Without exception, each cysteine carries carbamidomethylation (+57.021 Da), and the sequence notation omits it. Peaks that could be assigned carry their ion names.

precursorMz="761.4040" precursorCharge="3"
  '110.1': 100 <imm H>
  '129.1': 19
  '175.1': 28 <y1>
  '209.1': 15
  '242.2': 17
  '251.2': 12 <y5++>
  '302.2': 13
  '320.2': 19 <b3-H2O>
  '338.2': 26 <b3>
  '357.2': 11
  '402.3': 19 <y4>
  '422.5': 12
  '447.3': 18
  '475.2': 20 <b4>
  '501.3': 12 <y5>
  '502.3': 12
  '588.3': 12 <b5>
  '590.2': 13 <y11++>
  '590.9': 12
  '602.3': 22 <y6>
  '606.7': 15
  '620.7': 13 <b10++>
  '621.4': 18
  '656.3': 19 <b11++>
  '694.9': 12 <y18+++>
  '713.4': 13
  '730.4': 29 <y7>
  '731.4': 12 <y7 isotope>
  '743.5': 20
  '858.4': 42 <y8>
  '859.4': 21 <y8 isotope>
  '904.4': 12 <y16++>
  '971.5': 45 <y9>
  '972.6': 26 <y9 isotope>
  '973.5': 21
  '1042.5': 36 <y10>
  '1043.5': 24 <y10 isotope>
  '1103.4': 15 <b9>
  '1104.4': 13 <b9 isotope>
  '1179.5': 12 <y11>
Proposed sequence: LSHHLQQMQHALQQTVGAVR (almost certain, 99%)
Mods: none | Calculated mass: 2281.1862 Da | Backbone bonds with an ion: 13 of 19 | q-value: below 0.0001 | Measured neutral mass: 2281.190 Da

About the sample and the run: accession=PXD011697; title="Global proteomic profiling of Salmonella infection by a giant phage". Sample species: Salmonella phage SPN3US. The enzyme used for digestion was trypsin. Data acquired on Orbitrap Fusion Lumos. Fragments were measured at unit resolution, so match them within 0.5 m/z.